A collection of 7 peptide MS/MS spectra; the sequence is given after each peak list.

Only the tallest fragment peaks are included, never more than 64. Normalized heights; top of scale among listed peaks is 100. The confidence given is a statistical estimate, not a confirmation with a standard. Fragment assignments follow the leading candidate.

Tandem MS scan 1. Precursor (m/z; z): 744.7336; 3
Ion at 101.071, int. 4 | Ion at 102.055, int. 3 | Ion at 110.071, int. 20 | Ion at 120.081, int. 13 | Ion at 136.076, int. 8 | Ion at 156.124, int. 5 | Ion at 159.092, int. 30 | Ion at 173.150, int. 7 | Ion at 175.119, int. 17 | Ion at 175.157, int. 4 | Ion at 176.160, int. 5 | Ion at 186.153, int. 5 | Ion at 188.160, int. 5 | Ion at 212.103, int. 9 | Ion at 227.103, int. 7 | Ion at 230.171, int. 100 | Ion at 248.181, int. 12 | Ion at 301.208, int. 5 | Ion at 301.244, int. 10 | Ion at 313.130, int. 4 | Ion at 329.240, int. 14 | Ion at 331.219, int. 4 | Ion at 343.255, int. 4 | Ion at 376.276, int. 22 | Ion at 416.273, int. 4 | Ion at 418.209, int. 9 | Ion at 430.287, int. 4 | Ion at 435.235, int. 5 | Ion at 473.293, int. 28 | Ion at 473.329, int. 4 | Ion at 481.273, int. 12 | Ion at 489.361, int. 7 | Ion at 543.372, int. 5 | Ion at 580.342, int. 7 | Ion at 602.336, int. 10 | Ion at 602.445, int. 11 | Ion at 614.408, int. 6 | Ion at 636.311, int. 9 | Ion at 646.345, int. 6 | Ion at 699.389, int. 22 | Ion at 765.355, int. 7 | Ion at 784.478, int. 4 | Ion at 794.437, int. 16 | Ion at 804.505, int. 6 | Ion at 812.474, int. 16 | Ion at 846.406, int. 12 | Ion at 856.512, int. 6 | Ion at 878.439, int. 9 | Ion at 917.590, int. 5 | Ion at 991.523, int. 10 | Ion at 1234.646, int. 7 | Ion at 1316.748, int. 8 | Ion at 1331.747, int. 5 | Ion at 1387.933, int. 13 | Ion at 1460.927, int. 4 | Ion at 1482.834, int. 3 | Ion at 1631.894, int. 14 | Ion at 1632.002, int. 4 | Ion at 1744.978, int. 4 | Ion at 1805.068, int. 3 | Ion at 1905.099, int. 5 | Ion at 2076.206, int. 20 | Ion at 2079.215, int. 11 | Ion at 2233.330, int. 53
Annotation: {"y1+": 175.119, "y3+": 435.235, "y5+": 636.311, "y6+": 765.355, "y7+": 878.439, "y8+": 991.523, "y11+": 1234.646, "b2+": 473.293, "b4+": 699.389, "b5+": 812.474, "y3-NH3+": 418.209, "a5+": 784.478, "imm(E)": 102.055, "imm(Y)": 136.076, "imm(W)": 159.092, "whole tag": 230.171}
Possible peptides:
1. K[+229.1629]DPELWGSVLLESNPYR	90%
2. [+229.1629]-KDPELWGSVLLESNPYR	10%
The peaks do not settle the modification site.
Share of listed intensity explained: 40%

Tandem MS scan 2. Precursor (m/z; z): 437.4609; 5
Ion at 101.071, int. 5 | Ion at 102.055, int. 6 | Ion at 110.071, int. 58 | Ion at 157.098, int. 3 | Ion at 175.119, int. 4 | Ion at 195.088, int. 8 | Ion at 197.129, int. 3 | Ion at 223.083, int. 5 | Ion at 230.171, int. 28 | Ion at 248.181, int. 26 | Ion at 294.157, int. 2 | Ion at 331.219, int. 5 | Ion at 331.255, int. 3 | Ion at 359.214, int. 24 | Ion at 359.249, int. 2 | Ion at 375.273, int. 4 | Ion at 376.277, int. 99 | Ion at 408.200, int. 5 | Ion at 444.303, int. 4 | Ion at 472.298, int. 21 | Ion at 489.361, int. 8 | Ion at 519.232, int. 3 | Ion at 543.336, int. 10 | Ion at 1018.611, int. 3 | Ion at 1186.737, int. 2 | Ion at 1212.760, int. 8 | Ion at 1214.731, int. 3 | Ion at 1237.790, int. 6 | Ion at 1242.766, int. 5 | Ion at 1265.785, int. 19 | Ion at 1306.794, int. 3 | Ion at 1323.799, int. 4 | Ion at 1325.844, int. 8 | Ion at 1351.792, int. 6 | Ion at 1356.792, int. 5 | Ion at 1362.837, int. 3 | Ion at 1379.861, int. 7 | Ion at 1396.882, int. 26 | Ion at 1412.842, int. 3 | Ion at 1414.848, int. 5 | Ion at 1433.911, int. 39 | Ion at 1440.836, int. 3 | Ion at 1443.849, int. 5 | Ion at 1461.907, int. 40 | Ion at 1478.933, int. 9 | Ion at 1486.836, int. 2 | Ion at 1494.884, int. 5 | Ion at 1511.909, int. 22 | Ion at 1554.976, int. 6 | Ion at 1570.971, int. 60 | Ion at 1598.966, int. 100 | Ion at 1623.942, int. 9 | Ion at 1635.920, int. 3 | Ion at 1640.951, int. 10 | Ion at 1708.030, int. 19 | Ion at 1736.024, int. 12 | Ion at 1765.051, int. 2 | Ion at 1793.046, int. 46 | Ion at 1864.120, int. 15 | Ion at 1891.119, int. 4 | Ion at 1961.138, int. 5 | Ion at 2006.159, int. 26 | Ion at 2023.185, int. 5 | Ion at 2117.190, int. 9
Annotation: {"y1+": 175.119, "y6+": 1212.760, "y7+": 1325.844, "y8+": 1396.882, "y9+": 1511.909, "y10+": 1640.951, "b1+": 359.214, "b2+": 472.298, "b3+": 543.336, "y8-NH3+": 1379.861, "y9-NH3+": 1494.884, "a2+": 444.303, "imm(E)": 102.055, "imm(H)": 110.071, "whole tag": 230.171}
Possible peptides:
1. [+229.1629]-EIAEN[+0.9840]ALGK[+229.1629]HK[+229.1629]ER	99%
Share of listed intensity explained: 26%

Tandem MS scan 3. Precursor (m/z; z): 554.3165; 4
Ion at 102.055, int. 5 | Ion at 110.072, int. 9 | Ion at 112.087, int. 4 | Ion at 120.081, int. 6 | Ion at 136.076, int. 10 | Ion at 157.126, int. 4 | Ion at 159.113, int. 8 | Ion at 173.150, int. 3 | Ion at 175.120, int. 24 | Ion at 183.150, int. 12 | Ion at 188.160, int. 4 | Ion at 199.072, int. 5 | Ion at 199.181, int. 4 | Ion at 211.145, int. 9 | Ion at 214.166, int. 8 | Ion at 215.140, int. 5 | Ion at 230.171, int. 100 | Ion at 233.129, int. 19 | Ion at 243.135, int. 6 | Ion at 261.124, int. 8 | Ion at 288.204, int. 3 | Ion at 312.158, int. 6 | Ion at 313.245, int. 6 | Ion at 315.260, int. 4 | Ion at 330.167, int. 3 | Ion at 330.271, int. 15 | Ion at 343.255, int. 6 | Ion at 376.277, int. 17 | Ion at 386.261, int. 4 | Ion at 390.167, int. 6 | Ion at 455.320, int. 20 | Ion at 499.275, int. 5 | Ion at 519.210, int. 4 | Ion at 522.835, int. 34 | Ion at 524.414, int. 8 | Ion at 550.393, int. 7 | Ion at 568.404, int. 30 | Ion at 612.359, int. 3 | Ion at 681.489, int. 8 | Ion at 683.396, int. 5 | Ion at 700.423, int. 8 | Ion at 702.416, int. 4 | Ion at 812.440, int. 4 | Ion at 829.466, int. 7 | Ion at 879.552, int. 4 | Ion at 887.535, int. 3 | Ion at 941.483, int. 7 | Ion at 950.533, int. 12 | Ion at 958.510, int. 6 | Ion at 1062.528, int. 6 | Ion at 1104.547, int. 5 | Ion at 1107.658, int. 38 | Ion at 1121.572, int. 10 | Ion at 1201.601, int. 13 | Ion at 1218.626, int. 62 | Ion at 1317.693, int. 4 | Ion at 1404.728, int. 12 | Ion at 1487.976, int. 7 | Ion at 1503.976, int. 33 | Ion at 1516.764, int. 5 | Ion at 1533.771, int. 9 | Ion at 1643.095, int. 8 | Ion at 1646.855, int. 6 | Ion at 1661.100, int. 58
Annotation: {"y1+": 175.120, "y6+": 700.423, "y7+": 829.466, "y8+": 958.510, "y9+": 1121.572, "y10+": 1218.626, "y11+": 1317.693, "y12+": 1404.728, "y13+": 1533.771, "y14+": 1646.855, "b2+": 455.320, "b3+": 568.404, "b4+": 681.489, "y4-NH3+": 499.275, "y5-NH3+": 612.359, "y6-NH3+": 683.396, "y7-NH3+": 812.440, "y8-NH3+": 941.483, "y9-NH3+": 1104.547, "y10-NH3+": 1201.601, "b3-H2O+": 550.393, "b6-H2O+": 879.552, "a1+": 330.271, "int LES-H2O": 312.158, "int LES": 330.167, "int PYE": 390.167, "int PYEE": 519.210, "imm(E)": 102.055, "imm(R-NH3)": 112.087, "imm(Y)": 136.076, "whole tag": 230.171}
Possible peptides:
1. [+229.1629]-KPLLESVPYEEALANRR	90%
2. K[+229.1629]PLLESVPYEEALANRR	10%
The peaks do not settle the modification site.
Share of listed intensity explained: 53%

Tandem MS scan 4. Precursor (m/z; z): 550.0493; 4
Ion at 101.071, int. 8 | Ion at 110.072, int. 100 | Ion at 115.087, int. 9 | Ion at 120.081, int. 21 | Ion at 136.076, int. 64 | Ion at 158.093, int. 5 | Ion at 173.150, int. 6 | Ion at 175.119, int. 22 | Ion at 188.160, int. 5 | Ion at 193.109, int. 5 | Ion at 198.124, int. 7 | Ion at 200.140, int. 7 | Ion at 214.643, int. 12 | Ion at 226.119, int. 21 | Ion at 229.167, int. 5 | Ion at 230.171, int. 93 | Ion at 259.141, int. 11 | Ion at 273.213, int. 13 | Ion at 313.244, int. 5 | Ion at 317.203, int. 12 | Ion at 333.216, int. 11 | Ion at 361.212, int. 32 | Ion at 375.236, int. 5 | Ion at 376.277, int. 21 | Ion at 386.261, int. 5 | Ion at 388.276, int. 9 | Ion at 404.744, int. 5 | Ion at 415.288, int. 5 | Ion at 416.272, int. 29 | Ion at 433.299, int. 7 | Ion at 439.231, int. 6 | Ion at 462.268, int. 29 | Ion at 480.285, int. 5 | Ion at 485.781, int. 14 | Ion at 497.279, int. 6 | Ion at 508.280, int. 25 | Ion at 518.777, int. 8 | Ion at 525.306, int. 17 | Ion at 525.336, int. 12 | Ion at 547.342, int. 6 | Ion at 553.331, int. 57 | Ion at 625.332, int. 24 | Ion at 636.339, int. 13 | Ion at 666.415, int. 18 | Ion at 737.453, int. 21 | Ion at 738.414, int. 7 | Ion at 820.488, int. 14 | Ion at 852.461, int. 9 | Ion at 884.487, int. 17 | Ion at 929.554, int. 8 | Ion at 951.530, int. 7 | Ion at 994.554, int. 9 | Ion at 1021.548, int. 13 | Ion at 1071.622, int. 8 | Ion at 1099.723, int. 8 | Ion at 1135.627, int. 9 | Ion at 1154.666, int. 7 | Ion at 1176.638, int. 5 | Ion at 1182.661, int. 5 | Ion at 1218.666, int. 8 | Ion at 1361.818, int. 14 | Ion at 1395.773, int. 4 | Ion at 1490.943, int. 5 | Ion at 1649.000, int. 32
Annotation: {"y1+": 175.119, "y3+": 375.236, "y4+": 462.268, "y5+": 625.332, "y6+": 738.414, "y7+": 852.461, "y8+": 951.530, "y10+": 1176.638, "b1+": 317.203, "b2+": 416.272, "b3+": 553.331, "b4+": 666.415, "b5+": 737.453, "b6+": 884.487, "b7+": 1021.548, "y1-NH3+": 158.093, "y2-NH3+": 259.141, "b6-CH4SO+": 820.488, "b9-CH4SO+": 1182.661, "b11-CH4SO+": 1395.773, "a2+": 388.276, "a3+": 525.336, "int PQ-CO": 198.124, "int PQ": 226.119, "int PQVN": 439.231, "imm(Q)": 101.071, "imm(H)": 110.072, "imm(Y)": 136.076, "whole tag": 230.171}
Possible peptides:
1. [+229.1629]-SVHIAM[+15.9949]HPQVNIYSVTR	99%
Share of listed intensity explained: 63%; Termini: one end was not made by the enzyme

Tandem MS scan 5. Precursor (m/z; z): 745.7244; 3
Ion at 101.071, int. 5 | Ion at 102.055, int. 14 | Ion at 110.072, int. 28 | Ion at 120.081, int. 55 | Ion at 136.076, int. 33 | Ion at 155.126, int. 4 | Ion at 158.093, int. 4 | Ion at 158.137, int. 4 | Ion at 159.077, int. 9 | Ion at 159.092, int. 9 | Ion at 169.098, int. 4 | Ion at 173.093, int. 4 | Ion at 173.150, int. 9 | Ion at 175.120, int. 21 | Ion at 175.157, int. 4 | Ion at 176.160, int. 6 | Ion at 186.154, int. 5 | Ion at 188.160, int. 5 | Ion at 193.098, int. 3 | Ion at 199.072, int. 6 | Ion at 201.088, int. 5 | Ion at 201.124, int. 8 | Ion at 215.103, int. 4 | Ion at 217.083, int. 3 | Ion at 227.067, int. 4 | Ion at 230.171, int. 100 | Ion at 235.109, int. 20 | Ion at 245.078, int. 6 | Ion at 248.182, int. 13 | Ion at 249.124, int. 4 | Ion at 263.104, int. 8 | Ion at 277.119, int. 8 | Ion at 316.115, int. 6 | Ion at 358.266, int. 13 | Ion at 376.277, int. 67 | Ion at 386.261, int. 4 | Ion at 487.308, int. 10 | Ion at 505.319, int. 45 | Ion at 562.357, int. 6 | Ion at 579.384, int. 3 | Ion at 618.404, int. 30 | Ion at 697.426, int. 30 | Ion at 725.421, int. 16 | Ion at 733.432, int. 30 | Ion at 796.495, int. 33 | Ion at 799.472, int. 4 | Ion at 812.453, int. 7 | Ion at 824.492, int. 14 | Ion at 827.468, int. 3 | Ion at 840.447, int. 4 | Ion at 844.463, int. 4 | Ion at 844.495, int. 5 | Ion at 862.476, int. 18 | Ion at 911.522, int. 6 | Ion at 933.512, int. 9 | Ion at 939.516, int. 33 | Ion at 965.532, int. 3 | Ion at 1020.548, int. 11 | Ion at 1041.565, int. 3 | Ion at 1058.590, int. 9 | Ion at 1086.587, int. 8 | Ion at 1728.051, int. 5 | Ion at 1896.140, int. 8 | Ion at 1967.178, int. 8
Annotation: {"y1+": 376.277, "y2+": 505.319, "y3+": 618.404, "y4+": 733.432, "y5+": 862.476, "y6+": 933.512, "y7+": 1020.548, "b3+": 562.357, "b4+": 725.421, "b5+": 824.492, "b6+": 939.516, "b7+": 1086.587, "y1-H2O+": 358.266, "y2-H2O+": 487.308, "y5-H2O+": 844.463, "a4+": 697.426, "a5+": 796.495, "a6+": 911.522, "a7+": 1058.590, "int SA": 159.077, "int AE-CO": 173.093, "int ES-H2O": 199.072, "int AE": 201.088, "int VD": 215.103, "int ES": 217.083, "int ED-H2O": 227.067, "int DF-CO": 235.109, "int ED": 245.078, "int FE-CO": 249.124, "int DF": 263.104, "int FE": 277.119, "int AED": 316.115, "imm(E)": 102.055, "imm(F)": 120.081, "imm(Y)": 136.076, "whole tag": 230.171}
Possible peptides:
1. K[+229.1629]FGYVDFESAEDLEK[+229.1629]	95%
Share of listed intensity explained: 78%

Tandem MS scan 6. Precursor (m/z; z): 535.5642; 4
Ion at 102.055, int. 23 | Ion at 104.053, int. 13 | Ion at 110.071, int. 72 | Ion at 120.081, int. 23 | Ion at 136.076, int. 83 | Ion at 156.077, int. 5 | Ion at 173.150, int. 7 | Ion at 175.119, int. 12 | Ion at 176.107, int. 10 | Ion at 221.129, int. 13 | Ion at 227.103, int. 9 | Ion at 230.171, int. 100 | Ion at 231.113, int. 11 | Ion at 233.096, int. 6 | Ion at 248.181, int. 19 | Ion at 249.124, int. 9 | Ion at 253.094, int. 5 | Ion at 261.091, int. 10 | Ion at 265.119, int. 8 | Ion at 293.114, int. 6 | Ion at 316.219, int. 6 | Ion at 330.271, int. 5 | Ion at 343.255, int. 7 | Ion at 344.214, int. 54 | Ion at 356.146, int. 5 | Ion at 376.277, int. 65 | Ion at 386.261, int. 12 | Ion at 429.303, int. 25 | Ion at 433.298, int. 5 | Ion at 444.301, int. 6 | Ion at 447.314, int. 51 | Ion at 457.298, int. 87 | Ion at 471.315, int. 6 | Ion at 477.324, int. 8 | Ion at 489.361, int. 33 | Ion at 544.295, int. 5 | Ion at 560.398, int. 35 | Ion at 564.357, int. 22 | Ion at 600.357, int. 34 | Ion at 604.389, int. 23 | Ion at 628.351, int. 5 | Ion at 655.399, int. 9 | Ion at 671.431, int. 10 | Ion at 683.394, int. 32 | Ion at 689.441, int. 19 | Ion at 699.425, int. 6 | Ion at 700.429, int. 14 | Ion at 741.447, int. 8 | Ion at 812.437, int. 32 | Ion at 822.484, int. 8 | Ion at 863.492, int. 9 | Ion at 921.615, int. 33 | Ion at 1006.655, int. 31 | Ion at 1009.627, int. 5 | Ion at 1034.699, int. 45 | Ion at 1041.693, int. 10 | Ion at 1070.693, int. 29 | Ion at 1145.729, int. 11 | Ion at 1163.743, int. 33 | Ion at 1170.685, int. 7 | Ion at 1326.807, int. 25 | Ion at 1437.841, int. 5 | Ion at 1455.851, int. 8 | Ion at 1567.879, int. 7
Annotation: {"y1+": 376.277, "y2+": 477.324, "y3+": 564.357, "y4+": 921.615, "y5+": 1034.699, "y6+": 1163.743, "y7+": 1326.807, "y8+": 1455.851, "b1+": 344.214, "b2+": 457.298, "b4+": 683.394, "b5+": 812.437, "y6-H2O+": 1145.729, "y7-NH3++": 655.399, "y8-H2O+": 1437.841, "a1+": 316.219, "a2+": 429.303, "int PE": 227.103, "int EY-CO": 265.119, "int EY": 293.114, "int PEE": 356.146, "imm(E)": 102.055, "imm(Y)": 136.076, "whole tag": 230.171}
Possible peptides:
1. [+229.1629]-NLPEEYELK[+229.1629]STK[+229.1629] via the M+1 peak	99%
Share of listed intensity explained: 55%

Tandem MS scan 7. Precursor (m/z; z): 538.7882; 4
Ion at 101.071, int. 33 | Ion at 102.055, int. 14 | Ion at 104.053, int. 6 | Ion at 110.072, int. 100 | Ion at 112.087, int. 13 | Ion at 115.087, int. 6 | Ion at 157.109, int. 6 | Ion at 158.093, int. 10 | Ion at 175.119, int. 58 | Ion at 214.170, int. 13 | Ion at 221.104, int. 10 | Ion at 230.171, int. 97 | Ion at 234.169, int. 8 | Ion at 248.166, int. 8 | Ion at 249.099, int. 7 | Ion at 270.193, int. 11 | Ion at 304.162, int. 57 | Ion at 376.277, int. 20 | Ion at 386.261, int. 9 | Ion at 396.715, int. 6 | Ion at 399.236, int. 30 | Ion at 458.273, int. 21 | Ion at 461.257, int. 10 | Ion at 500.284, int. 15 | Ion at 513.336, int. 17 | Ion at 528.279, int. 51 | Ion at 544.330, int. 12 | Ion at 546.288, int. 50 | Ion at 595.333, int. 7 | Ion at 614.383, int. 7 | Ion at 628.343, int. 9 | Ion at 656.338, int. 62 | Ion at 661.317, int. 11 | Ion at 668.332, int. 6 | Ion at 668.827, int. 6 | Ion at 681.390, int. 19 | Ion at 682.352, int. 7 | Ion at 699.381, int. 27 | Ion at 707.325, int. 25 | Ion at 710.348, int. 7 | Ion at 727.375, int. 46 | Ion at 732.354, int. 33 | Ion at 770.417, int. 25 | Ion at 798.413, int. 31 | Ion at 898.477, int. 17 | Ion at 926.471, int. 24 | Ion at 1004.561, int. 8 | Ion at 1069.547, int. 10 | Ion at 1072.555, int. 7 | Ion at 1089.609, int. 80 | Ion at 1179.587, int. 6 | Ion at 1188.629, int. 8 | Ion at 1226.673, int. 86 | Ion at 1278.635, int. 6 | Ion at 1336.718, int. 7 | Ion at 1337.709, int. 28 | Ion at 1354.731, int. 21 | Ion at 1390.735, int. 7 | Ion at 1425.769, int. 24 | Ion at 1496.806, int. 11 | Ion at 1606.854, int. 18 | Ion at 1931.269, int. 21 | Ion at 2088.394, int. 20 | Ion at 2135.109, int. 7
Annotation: {"y1+": 175.119, "y2+": 304.162, "y4+": 546.288, "y5+": 661.317, "y6+": 732.354, "y7+": 1089.609, "y8+": 1226.673, "y9+": 1354.731, "y10+": 1425.769, "y11+": 1496.806, "b2+": 270.193, "b3+": 399.236, "b4+": 528.279, "b5+": 656.338, "b6+": 727.375, "b7+": 798.413, "b8+": 926.471, "b12+": 1606.854, "y1-H2O+": 157.109, "y1-NH3+": 158.093, "y9-H2O+": 1336.718, "y9-NH3+": 1337.709, "b6-NH3+": 710.348, "a4+": 500.284, "a5+": 628.343, "a6+": 699.381, "a7+": 770.417, "a8+": 898.477, "int K[+229.1629]AD": 544.330, "int HK[+229.1629]AD": 681.390, "imm(Q)": 101.071, "imm(E)": 102.055, "imm(H)": 110.072, "imm(R-NH3)": 112.087, "whole tag": 230.171}
Possible peptides:
1. RLEEQAAQHK[+229.1629]ADIEER	99%
Share of listed intensity explained: 79%

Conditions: Source organism: Homo sapiens. Digestion enzyme: trypsin. MS instrument: Q Exactive HF-X. Where isotope peaks gave a fragment's charge, it was converted to its singly charged m/z.